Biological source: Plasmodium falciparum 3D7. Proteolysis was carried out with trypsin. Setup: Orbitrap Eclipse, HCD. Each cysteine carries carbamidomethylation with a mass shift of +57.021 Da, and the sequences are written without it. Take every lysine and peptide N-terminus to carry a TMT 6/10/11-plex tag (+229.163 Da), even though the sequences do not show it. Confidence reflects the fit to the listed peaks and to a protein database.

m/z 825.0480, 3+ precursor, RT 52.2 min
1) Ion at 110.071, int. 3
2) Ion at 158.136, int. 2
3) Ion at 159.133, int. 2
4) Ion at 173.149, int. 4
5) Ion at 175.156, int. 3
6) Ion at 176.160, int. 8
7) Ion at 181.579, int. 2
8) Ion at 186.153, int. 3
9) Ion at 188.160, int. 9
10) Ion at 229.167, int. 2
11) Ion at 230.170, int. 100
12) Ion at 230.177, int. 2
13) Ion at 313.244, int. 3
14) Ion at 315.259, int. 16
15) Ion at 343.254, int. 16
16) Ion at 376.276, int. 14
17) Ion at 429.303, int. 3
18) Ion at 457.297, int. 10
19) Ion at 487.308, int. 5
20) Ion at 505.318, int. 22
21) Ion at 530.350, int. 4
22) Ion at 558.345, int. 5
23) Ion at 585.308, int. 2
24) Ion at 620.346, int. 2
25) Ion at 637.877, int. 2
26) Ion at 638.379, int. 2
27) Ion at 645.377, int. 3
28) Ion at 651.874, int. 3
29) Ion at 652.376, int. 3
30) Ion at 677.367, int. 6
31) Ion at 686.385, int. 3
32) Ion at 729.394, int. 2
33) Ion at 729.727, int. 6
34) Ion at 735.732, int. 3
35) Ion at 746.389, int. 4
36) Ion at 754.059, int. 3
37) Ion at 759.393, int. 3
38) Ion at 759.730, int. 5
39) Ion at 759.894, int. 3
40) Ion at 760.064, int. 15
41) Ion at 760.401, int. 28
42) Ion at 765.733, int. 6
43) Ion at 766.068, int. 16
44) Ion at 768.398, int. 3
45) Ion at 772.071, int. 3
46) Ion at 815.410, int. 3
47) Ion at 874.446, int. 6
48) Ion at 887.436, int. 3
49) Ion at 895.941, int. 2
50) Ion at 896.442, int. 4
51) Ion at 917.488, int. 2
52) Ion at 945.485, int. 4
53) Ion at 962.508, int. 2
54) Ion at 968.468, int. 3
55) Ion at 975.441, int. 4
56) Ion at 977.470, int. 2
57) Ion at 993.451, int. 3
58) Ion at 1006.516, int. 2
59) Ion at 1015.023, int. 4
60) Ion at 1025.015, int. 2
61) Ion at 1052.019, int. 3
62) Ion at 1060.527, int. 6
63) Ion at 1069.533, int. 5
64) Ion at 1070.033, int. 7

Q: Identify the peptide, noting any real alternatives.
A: INTSDNAKS(ph)CS(ph)GDEK
Probability correct: 99%
Could also be: nothing close

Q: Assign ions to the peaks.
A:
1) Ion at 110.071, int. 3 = unknown
2) Ion at 158.136, int. 2 = unknown
3) Ion at 159.133, int. 2 = unknown
4) Ion at 173.149, int. 4 = unknown
5) Ion at 175.156, int. 3 = unknown
6) Ion at 176.160, int. 8 = unknown
7) Ion at 181.579, int. 2 = unknown
8) Ion at 186.153, int. 3 = unknown
9) Ion at 188.160, int. 9 = unknown
10) Ion at 229.167, int. 2 = unknown
11) Ion at 230.170, int. 100 = intact tag
12) Ion at 230.177, int. 2 = unknown
13) Ion at 313.244, int. 3 = unknown
14) Ion at 315.259, int. 16 = a1
15) Ion at 343.254, int. 16 = b1
16) Ion at 376.276, int. 14 = y1
17) Ion at 429.303, int. 3 = a2
18) Ion at 457.297, int. 10 = b2
19) Ion at 487.308, int. 5 = y2-18
20) Ion at 505.318, int. 22 = y2
21) Ion at 530.350, int. 4 = a3
22) Ion at 558.345, int. 5 = b3
23) Ion at 585.308, int. 2 = unknown
24) Ion at 620.346, int. 2 = y3
25) Ion at 637.877, int. 2 = unknown
26) Ion at 638.379, int. 2 = unknown
27) Ion at 645.377, int. 3 = b4
28) Ion at 651.874, int. 3 = b8^2
29) Ion at 652.376, int. 3 = b8^2 isotope
30) Ion at 677.367, int. 6 = y4
31) Ion at 686.385, int. 3 = b9-98^2
32) Ion at 729.394, int. 2 = unknown
33) Ion at 729.727, int. 6 = unknown
34) Ion at 735.732, int. 3 = unknown
35) Ion at 746.389, int. 4 = y5-98
36) Ion at 754.059, int. 3 = unknown
37) Ion at 759.393, int. 3 = unknown
38) Ion at 759.730, int. 5 = unknown
39) Ion at 759.894, int. 3 = unknown
40) Ion at 760.064, int. 15 = unknown
41) Ion at 760.401, int. 28 = b5
42) Ion at 765.733, int. 6 = unknown
43) Ion at 766.068, int. 16 = unknown
44) Ion at 768.398, int. 3 = unknown
45) Ion at 772.071, int. 3 = unknown
46) Ion at 815.410, int. 3 = unknown
47) Ion at 874.446, int. 6 = b6
48) Ion at 887.436, int. 3 = unknown
49) Ion at 895.941, int. 2 = unknown
50) Ion at 896.442, int. 4 = unknown
51) Ion at 917.488, int. 2 = a7
52) Ion at 945.485, int. 4 = b7
53) Ion at 962.508, int. 2 = unknown
54) Ion at 968.468, int. 3 = unknown
55) Ion at 975.441, int. 4 = unknown
56) Ion at 977.470, int. 2 = unknown
57) Ion at 993.451, int. 3 = unknown
58) Ion at 1006.516, int. 2 = unknown
59) Ion at 1015.023, int. 4 = unknown
60) Ion at 1025.015, int. 2 = unknown
61) Ion at 1052.019, int. 3 = unknown
62) Ion at 1060.527, int. 6 = unknown
63) Ion at 1069.533, int. 5 = unknown
64) Ion at 1070.033, int. 7 = unknown

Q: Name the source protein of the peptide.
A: Trophozoite exported protein 1 (TEX1, Q6LFN2), residues 279 to 293.

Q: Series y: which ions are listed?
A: y1, y2, y3 and y4.

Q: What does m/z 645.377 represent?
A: It is b4 at m/z 645.377: the first 4 residues (INTS), charge 1+.

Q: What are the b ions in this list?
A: b1, b2, b3, b4, b5, b6, b7 and b8.